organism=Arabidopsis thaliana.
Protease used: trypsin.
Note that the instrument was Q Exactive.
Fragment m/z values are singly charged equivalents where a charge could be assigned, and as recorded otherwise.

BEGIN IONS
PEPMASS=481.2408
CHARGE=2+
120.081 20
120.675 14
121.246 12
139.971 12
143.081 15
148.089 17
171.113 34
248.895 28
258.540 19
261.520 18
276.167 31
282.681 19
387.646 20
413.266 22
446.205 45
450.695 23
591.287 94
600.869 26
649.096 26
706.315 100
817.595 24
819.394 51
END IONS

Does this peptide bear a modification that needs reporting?
Nope.

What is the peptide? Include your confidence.
1. AALDWETR | 0.99

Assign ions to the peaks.
b2: 143.081
y2: 276.167
y4: 591.287
y5: 706.315
y6: 819.394

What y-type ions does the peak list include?
y2, y4, y5 and y6.

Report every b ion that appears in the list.
b2.